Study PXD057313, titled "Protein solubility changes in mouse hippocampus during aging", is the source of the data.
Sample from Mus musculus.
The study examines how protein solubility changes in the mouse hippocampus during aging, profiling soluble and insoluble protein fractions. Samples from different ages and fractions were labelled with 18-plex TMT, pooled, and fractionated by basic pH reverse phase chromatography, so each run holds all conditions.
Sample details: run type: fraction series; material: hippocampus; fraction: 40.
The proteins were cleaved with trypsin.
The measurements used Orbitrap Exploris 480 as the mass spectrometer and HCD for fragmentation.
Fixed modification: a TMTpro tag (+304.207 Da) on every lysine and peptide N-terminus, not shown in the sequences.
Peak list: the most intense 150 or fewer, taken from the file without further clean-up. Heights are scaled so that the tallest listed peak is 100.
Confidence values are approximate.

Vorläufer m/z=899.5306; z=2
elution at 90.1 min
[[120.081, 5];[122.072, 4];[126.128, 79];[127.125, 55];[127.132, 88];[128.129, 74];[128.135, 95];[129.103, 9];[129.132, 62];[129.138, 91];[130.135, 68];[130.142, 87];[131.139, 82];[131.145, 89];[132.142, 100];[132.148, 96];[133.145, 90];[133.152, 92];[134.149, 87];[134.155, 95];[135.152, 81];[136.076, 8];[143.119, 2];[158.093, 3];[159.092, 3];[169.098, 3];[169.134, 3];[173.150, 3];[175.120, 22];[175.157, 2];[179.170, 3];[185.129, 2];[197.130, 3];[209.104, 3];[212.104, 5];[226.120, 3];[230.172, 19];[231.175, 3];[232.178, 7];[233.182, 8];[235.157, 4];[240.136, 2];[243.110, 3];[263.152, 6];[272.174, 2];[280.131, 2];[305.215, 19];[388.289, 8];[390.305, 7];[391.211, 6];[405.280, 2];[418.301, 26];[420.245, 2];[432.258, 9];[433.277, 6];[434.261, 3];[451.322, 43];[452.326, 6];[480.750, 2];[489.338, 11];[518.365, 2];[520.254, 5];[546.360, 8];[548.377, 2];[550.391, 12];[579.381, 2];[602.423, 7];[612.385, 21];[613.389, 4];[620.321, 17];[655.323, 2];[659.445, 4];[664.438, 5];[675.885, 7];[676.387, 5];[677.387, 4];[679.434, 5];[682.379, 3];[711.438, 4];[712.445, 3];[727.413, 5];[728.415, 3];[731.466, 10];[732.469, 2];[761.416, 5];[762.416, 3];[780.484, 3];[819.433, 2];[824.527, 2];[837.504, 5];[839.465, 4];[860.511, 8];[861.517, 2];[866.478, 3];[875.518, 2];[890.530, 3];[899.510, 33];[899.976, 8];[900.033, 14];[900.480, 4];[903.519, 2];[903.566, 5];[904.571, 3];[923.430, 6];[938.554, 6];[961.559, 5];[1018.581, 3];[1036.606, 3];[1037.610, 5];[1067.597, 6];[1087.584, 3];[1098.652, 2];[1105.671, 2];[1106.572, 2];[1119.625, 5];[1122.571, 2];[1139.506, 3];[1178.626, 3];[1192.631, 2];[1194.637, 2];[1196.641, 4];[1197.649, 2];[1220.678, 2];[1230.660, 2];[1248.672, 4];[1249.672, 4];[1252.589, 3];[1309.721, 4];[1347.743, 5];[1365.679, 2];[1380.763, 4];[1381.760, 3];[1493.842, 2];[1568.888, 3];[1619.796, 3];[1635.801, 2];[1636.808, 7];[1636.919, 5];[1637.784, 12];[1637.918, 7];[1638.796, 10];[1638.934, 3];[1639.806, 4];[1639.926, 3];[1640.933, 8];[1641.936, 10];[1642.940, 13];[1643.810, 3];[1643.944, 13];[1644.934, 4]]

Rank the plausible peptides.
LALEETGTEVK
Confidence in the match: 0.99

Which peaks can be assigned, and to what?
tag reporter 132.142
tag reporter 132.148
tag reporter 128.135
tag reporter 134.155
tag reporter 133.152
tag reporter 129.138
tag reporter 133.145
tag reporter 131.145
tag reporter 127.132
tag reporter 130.142
tag reporter 134.149
tag reporter 131.139
tag reporter 135.152
tag reporter 126.128
tag reporter 128.129
tag reporter 130.135
tag reporter 129.132
tag reporter 127.125
y1 451.322
b1 418.301
whole tag 305.215
y2 550.391
b2 489.338
b4 731.466
b5 860.511
a1 390.305
b3 602.423
y1+i 452.326
y6 938.554
y7 1067.597
y5 837.504
b10 1347.743
y3 679.434
b8 1119.625
b6 961.559
y10 1380.763
b9+i 1249.672
b9 1248.672
y8 1196.641
y9 1309.721
y10+i 1381.760
precursor-H2O(2+) 890.530
b7 1018.581
y8-H2O 1178.626
y4 780.484
b4+i 732.469
b5+i 861.517
b9-H2O 1230.660
a9 1220.678
y8+i 1197.649

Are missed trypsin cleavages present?
None.